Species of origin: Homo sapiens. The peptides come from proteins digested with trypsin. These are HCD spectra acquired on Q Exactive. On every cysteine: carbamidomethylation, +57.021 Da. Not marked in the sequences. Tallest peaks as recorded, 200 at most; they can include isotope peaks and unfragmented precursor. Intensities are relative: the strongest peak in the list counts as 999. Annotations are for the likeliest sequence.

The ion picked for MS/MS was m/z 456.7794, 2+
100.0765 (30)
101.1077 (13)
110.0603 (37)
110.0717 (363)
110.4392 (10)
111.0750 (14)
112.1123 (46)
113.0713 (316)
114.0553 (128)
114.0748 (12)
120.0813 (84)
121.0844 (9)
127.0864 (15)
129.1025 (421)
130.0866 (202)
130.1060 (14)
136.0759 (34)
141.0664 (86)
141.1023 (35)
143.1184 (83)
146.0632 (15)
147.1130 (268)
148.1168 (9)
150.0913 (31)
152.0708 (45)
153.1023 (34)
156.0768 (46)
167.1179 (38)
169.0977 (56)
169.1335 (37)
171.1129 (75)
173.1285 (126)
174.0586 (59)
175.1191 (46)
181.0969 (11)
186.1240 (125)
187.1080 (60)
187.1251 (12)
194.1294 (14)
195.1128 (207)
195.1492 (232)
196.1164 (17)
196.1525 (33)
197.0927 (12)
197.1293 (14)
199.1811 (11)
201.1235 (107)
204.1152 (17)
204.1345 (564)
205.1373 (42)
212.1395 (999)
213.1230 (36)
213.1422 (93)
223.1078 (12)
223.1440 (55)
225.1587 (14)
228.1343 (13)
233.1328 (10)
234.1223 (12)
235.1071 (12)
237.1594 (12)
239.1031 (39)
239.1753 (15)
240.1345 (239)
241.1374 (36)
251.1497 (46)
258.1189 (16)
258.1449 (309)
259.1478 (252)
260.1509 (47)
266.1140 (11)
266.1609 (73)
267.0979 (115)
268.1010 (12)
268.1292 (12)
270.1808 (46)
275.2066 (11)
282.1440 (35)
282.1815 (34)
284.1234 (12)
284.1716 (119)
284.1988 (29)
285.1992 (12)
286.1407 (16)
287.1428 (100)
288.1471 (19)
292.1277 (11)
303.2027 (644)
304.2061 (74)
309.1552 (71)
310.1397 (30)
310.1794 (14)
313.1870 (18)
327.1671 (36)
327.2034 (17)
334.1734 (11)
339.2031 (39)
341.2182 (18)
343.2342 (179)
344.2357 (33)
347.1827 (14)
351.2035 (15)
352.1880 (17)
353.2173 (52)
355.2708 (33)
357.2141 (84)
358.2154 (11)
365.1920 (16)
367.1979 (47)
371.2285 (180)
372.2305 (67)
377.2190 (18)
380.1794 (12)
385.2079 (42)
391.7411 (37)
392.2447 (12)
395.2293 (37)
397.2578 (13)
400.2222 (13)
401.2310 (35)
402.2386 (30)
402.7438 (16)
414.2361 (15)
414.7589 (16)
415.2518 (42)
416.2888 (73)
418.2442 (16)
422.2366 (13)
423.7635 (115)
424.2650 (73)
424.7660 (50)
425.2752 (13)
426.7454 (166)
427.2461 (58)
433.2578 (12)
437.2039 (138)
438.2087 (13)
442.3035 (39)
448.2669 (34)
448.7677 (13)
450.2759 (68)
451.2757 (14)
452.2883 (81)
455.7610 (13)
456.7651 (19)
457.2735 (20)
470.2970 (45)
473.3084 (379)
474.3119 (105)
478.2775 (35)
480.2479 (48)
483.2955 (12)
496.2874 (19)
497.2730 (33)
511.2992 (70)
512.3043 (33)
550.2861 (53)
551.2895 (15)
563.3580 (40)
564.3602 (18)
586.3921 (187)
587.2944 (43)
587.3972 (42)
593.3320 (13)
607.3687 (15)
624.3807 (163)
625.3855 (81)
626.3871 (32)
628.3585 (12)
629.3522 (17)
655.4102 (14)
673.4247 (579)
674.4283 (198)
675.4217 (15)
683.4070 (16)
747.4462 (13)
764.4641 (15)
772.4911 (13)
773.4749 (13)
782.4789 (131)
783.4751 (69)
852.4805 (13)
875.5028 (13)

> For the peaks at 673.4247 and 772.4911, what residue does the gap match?
The residue matching the gap of 99.0664 is valine (V), residue mass 99.0684.

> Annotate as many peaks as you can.
mz,ion
147.11,y1+ +K
204.13,y2+ +G
303.20,y3+ +V
416.29,y4+ +I
473.31,y5+ +G
237.16,y5++
586.39,y6+ +I
673.42,y7+ +S
772.49,y8+ +V
141.07,b1+ +(+26)-N
240.13,b2+ +V
327.17,b3+ +S
497.27,b5+ +IG
129.10,y1-H2O+
130.09,y1-NH3+
186.12,y2-H2O+
187.11,y2-NH3+
655.41,y7-H2O+
223.11,b2-NH3+
309.16,b3-H2O+
310.14,b3-NH3+
422.24,b4-H2O+
480.25,b5-NH3+
593.33,b6-NH3+
113.07,a1+
212.14,a2+
448.27,precursor-NH3++
143.12,IG-CO internal
171.11,IG internal
173.13,SI-CO internal
201.12,SI internal
258.14,SIG internal
270.18,GIV internal
284.20,IGI internal
327.20,GIVG internal
357.21,VSIG internal
371.23,SIGI internal
101.11,immonium K
114.07,a1+ isotope
130.11,y1-H2O+ isotope
148.12,y1+ isotope
187.13,y2-H2O+ isotope
205.14,y2+ isotope
213.14,a2+ isotope
241.14,b2+ isotope
285.20,IGI internal isotope
304.21,y3+ isotope
358.22,VSIG internal isotope
372.23,SIGI internal isotope
448.77,precursor-NH3++ isotope
474.31,y5+ isotope
587.40,y6+ isotope
674.43,y7+ isotope

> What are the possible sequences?
(+26)-NVSIGIVGK, probable, 90%

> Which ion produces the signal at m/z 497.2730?
The annotation at m/z 497.2730 is b5+, which stands for the first 5 residues (NVSIG), charge 1+.

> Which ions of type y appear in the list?
y1, y2, y3, y4, y5, y6, y7 and y8.

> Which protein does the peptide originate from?
Proteasome subunit alpha type-1 (PSMA1, P25786), residues 209 to 217.